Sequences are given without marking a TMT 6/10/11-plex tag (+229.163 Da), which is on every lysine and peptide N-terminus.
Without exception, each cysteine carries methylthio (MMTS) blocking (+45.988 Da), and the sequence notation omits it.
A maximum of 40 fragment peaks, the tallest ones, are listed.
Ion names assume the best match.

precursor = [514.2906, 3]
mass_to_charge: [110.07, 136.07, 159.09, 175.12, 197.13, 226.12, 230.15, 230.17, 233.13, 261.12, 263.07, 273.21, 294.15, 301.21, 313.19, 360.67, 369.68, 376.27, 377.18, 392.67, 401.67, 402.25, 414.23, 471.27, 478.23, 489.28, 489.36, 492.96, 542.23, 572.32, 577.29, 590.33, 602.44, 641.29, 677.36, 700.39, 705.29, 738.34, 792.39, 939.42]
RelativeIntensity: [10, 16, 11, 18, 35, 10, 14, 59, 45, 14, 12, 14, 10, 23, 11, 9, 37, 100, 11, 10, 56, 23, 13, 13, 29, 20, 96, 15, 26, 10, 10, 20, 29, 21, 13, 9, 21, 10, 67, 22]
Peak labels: 376.27 y1 +K; 489.36 y2 +L; 602.44 y3 +L; 301.21 b1 +A; 402.25 b2 +T; 489.28 b3 +S; 590.33 b4 +T; 677.36 b5 +S; 792.39 b6 +D; 939.42 b7 +M[Oxidation]; 471.27 b3-H2O; 572.32 b4-H2O; 273.21 a1; 492.96 precursor-CH4SO+++; 263.07 DM[Oxidation] internal; 230.17 tag ion
Rank 1: ATSTSDM[Oxidation]LLK
Chance of being right: 99%
Not ruled out: n/a
Modifications: oxidation on M7; Chemical formula: C60[13C]8H119N13[15N]2O22S; Mass error: -5.5 ppm; Explained intensity: 54%; Bond coverage: 9 of 9; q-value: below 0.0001; Neutral mass: 1539.850 Da; Order not shown by the fragments: none

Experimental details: Species listed for the study: Mus musculus and Rattus norvegicus. The study asks how soluble guanylyl cyclase (GC1) alpha subunit transfers nitrosothiols to other proteins (transnitrosation) under oxidative stress, including to oxidized thioredoxin 1 and RhoA. Cysteine S-nitrosation targets were identified by TMT-labelled quantitative proteomics with biotin-switch enrichment of modified peptides. The protease here was trypsin. Analysis was carried out on Q Exactive HF.